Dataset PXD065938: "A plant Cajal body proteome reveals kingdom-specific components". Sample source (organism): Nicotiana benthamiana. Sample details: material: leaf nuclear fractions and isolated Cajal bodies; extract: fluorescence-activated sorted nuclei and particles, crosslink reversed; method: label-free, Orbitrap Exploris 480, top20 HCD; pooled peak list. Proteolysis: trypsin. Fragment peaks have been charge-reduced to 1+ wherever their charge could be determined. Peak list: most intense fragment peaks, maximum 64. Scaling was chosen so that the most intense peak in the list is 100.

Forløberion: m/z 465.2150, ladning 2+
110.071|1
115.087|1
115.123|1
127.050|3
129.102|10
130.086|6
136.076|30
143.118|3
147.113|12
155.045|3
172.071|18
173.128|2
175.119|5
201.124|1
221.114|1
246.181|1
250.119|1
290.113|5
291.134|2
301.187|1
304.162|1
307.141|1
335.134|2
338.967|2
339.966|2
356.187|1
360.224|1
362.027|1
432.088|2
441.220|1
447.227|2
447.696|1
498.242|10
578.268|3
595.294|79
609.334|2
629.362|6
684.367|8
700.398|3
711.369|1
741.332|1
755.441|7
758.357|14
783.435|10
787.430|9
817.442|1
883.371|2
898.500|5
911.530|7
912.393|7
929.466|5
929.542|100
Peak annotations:
- 110.071: H immonium
- 136.076: Y immonium
- 155.045: b2-NH3
- 172.071: b2
- 175.119: y1
- 304.162: y2
- 307.141: a3
- 335.134: b3
- 441.220: y3
- 498.242: y4
- 578.268: y5-NH3
- 595.294: y5
- 741.332: y6-NH3
- 758.357: y6
Top candidate: GNYPGHER [confident]
Elemental formula: C39H56N14O13 | Share of listed intensity explained: 42% | Bonds covered: 6 of 7 | Order not shown by the fragments: G1-N2